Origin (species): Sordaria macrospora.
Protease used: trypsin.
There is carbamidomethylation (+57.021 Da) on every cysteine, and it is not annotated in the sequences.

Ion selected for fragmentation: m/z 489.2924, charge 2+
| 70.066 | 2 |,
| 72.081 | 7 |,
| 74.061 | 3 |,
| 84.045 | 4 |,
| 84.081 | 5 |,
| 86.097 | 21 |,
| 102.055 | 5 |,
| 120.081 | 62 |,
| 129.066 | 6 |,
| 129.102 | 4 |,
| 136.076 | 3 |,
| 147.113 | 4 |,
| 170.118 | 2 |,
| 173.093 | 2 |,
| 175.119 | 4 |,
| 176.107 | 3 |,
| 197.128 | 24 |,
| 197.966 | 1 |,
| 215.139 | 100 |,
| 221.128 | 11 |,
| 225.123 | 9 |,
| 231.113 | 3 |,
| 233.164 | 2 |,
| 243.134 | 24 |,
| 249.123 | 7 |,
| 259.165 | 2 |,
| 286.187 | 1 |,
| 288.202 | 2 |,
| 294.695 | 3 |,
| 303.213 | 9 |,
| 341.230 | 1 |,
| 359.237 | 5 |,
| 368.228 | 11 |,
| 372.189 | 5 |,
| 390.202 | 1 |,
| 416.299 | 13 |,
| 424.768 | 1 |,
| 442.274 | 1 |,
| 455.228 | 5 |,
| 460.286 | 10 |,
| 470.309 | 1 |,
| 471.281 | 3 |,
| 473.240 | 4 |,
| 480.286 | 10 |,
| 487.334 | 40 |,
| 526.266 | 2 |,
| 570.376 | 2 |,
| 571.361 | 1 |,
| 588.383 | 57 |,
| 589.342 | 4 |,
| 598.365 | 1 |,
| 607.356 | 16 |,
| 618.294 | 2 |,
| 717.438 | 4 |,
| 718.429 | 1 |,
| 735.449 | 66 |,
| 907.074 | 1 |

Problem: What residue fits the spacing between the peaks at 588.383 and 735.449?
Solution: For a gap of 147.066, the match is phenylalanine (F), with residue mass 147.068.

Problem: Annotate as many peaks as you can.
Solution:
215.139 → a2+
735.449 → y6+
120.081 → F immonium
588.383 → y5+
487.334 → y4+
243.134 → b2+
86.097 → L/I immonium
416.299 → y3+
221.128 → internal FT-CO
368.228 → y6++
480.286 → prec-H2O++
225.123 → b2-H2O+
303.213 → y2+
249.123 → internal FT
84.081 → K-NH3 immonium
102.055 → a1+
372.189 → b3-H2O+
84.045 → E-H2O immonium
473.240 → b4-H2O+
147.113 → y1+
717.438 → y6-H2O+
129.102 → y1-H2O+
231.113 → internal FT-H2O
294.695 → y5++
74.061 → T immonium
570.376 → y5-H2O+
173.093 → internal TA
718.429 → y6-NH3+
424.768 → y7++
341.230 → internal AIR
286.187 → y2-NH3+
442.274 → internal TAIR
390.202 → b3+
470.309 → y4-NH3+
571.361 → y5-NH3+

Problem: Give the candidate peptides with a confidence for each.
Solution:
1. EIFTAIRK | secure, 99%

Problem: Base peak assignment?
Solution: It is a2+ at m/z 215.139: the first 2 residues (EI), charge 1+, minus CO.

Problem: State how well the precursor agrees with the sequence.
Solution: -0.3 ppm, based on a calculated m/z of 489.2926.

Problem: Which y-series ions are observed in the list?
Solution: y1, y2, y3, y4, y5, y6 and y7.